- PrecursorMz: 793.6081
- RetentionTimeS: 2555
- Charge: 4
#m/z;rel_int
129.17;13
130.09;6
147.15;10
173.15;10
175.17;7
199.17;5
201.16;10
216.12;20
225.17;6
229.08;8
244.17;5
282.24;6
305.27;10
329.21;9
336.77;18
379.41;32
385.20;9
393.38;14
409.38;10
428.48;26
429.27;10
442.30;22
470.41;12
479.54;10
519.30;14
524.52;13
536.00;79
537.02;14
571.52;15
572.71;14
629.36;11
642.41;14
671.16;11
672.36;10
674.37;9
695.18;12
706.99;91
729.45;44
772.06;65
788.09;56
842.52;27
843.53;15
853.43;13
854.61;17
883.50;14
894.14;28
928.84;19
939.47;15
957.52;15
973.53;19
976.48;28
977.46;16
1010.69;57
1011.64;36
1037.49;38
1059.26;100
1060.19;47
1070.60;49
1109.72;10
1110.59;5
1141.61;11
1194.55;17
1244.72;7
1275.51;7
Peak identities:
- y1, 147.15
- y3, 305.27
- y4, 442.30
- y6, 642.41
- y7, 729.45
- y8, 842.52
- y9, 973.53
- y10, 1070.60
- y10^2, 536.00
- y11, 1141.61
- y11^2, 571.52
- y20^2, 1010.69
- y21^2, 1059.26
- y22^2, 1109.72
- b8, 883.50
- y1-H2O, 129.17
- y2-NH3, 201.16
- b7-H3PO4^2, 336.77
- b8-H3PO4^2, 393.38
- b10-H3PO4, 957.52
- b10-H2O, 1037.49
- b10-H3PO4^2, 479.54
- y17^2 or b17-H2O^2, 854.61
- y8 M+1, 843.53
Leading candidate: SPHSPS[Phospho]PIATPPSQSSSCSDAPMLSTVHSAK - low; alternatively SPHS[Phospho]PSPIATPPSQSSSCSDAPMLSTVHSAK - very low; alternatively S[Phospho]PHSPSPIATPPSQSSSCSDAPMLSTVHSAK - very low
The peaks do not settle the modification site.
Organism: Mus musculus; Neutral mass: 3170.403 Da

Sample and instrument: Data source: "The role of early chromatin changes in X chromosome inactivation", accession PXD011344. The sample was prepared from Mus musculus. Experimental condition: strain: TX1072 female embryonic stem cell line or derived clone; material: embryonic stem cell nuclear extract; extract: anti-FLAG immunoprecipitation, on-bead digest. The peptides result from digestion with trypsin. The instrument in this experiment was Orbitrap Fusion; ions were fragmented by HCD. Fragment tolerance: 0.5 m/z.